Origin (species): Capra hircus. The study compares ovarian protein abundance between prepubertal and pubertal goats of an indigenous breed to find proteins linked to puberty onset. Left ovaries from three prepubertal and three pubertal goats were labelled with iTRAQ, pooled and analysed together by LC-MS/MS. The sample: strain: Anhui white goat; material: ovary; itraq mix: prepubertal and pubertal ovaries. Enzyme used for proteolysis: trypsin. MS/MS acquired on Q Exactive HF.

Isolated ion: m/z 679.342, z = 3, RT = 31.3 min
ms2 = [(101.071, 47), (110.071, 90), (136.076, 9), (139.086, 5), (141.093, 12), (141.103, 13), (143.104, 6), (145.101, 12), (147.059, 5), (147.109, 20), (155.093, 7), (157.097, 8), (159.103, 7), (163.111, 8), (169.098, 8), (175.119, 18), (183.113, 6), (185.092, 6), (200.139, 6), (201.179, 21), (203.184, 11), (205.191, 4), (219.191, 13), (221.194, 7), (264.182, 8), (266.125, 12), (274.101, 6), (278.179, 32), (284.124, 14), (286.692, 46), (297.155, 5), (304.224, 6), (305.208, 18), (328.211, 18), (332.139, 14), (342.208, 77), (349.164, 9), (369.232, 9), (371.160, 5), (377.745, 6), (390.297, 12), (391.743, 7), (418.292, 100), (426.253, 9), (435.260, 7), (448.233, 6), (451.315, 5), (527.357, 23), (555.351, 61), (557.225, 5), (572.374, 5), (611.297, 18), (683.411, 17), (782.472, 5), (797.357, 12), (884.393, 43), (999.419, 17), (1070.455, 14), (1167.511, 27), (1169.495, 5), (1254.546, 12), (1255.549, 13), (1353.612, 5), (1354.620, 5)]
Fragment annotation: y1+ 175.119 | y2+ 349.164 | y3+ 448.233 | y4+ 611.297 | y6+ 797.357 | y7+ 884.393 | y8+ 999.419 | y9+ 1070.455 | y10+ 1167.511 | y11+ 1254.546 | y12+ 1353.612 | b1+ 418.292 | b2+ 555.351 | b2++ 278.179 | b3+ 683.411 | b3++ 342.208 | b4+ 782.472 | b4++ 391.743 | b5++ 435.260 | y2-NH3+ 332.139 | b5-H2O++ 426.253 | a1+ 390.297 | a2+ 527.357 | int PA-CO 141.103 | int SP-CO 157.097 | int PA 169.098 | int SP 185.092 | int HQ 266.125 | int ADS 274.101 | int PAD 284.124 | immonium Q 101.071 | immonium H 110.071 | immonium Y 136.076 | y11+ 13C 1255.549 | y12+ 13C 1354.620
Plausible peptides:
1. (itraq8)-LHQVSPADSGEYVC(pam)R (0.90)
Mods: an iTRAQ 8-plex tag on the N-terminus and propionamide on C14 | Matched intensity: 73% | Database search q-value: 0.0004 | Measured neutral mass: 2035.004 Da | Residues the ladder does not order: G10-E11